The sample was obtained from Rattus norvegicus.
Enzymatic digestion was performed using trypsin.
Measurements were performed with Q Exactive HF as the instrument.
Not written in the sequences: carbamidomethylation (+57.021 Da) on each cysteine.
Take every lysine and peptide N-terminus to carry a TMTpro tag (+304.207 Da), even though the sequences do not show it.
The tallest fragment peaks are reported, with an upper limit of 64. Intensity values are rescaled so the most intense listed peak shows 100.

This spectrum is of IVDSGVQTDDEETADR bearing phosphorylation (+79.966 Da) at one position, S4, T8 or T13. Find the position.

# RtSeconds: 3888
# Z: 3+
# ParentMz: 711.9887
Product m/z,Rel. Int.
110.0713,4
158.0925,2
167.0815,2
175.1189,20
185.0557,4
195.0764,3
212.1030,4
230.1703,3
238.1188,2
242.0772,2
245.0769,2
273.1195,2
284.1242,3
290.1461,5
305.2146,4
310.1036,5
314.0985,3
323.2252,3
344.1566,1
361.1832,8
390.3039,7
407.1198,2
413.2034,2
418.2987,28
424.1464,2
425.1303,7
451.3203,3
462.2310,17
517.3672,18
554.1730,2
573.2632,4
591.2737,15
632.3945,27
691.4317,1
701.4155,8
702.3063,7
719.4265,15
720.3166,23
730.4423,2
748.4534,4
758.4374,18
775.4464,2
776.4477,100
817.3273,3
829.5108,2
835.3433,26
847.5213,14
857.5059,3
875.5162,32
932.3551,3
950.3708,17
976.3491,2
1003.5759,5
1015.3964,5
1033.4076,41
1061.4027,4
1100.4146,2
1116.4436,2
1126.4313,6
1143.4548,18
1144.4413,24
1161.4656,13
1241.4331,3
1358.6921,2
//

The residue carrying it is T8: IVDSGVQT[Phospho]DDEETADR. Judged by b4 at 719.4265, b5 at 776.4477 and b6 at 875.5162, the fit is to T8 and not to S4. T8, not T13, is consistent with y6 at 720.3166, y7 at 835.3433 and y8 at 950.3708.

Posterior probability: 99%
Peak identities: b5 776.4477, y9-H3PO4 1033.4076, b6 875.5162, b1 418.2987, b3 632.3945, y7 835.3433, y6 720.3166, y1 175.1189, b5-H2O 758.4374, b2 517.3672, y8 950.3708, y4 462.2310, b4 719.4265, y5 591.2737, a6 847.5213, y10-H3PO4 1161.4656, y3 361.1832, b4-H2O 701.4155, y6-H2O 702.3063, a1 390.3039, y2 290.1461, b7 1003.5759, whole tag 305.2146, y5-H2O 573.2632, a5 748.4534, y7-H2O 817.3273, y8-H2O 932.3551, y10-H2O 1241.4331, b6-H2O 857.5059, y2-NH3 273.1195, y1-NH3 158.0925, DE internal 245.0769, a4 691.4317, y3-NH3 344.1566